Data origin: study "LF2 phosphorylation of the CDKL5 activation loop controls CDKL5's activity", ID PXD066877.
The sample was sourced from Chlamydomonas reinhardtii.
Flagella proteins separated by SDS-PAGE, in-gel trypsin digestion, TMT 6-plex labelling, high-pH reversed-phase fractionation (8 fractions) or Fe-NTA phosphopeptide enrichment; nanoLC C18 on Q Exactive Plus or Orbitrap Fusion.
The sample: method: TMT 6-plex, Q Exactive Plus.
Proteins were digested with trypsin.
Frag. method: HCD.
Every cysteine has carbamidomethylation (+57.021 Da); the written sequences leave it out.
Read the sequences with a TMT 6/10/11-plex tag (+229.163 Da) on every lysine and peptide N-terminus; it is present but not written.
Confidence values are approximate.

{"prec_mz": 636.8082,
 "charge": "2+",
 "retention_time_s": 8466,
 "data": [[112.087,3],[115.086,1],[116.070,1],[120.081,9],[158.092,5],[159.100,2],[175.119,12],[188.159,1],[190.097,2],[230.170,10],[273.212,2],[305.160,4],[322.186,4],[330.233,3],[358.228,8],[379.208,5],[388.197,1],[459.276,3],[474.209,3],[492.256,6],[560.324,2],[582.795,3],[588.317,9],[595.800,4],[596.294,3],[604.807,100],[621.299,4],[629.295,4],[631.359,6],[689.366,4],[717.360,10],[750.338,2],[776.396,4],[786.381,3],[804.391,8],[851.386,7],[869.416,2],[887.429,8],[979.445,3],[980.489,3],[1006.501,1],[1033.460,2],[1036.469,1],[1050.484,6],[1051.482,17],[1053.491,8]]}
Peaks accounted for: y1 175.12, y2 322.19, b1 358.23, b2 459.28, b3 588.32, b4 717.36, b5 804.39, y1-17 158.09, y2-17 305.16, y4-64 492.26, y5-64 621.30, y6-64 750.34, y7-64 851.39, b5-18 786.38, b6-64 887.43, a1 330.23, a3 560.32, a4 689.37, a5 776.40, precursor-64(2+) 604.81, R-17 immonium 112.09, F immonium 120.08, cleaved tag 230.17
Proposed sequence: QTEESM[Oxidation]FR
Assignment confidence: 0.99
Precursor mass error: -0.0 ppm
Backbone bonds with an ion: 7 of 7
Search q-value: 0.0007